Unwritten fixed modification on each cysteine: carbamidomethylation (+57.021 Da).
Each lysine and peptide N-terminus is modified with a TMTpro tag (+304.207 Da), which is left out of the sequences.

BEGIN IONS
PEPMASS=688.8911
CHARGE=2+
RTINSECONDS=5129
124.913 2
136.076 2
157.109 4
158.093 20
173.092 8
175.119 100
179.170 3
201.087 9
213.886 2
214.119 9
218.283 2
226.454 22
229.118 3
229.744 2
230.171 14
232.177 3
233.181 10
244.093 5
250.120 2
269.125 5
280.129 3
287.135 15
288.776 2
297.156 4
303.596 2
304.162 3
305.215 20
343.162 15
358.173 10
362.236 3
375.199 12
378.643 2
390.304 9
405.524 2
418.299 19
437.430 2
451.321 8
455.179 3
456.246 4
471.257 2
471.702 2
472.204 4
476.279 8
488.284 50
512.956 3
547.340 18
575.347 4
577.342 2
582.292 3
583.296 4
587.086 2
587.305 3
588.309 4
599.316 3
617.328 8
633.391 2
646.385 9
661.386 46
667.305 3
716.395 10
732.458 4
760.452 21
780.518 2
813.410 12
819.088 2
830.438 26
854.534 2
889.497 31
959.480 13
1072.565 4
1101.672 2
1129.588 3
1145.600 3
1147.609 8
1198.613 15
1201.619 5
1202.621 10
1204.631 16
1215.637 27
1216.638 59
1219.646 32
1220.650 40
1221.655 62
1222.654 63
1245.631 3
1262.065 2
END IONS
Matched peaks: 157.109 is y1-H2O; 158.093 is y1-NH3; 173.092 is int AE-CO; 175.119 is y1; 201.087 is int AE; 214.119 is int NV; 229.118 is int VE; 244.093 is int EN; 287.135 is y2-NH3; 304.162 is y2; 305.215 is cleaved tag; 343.162 is int ENV; 358.173 is y3-NH3; 375.199 is y3; 390.304 is a1; 418.299 is b1; 456.246 is int NVEL; 471.257 is y4-NH3; 472.204 is int ENVE; 488.284 is y4; 547.340 is b2; 599.316 is y5-H2O; 617.328 is y5; 633.391 is a3; 661.386 is b3; 716.395 is y6; 732.458 is a4; 760.452 is b4; 813.410 is y7-NH3; 830.438 is y7; 889.497 is b5; 959.480 is y8
Assignment: LENVELAER
Reliability: high, 99%
Modified residues: only the fixed ones; Elemental formula: C53[13C]7H102N14[15N]2O20; Monoisotopic mass: 1375.7632 Da; Mass error: +3.2 ppm; Backbone bonds with an ion: 8 of 8; Order not shown by the fragments: none

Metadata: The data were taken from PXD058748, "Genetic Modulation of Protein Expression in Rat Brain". Taxonomy: Rattus norvegicus. Conditions of this sample: material: whole brain. Digestion: trypsin. Instrument = Orbitrap Fusion; fragmentation = HCD.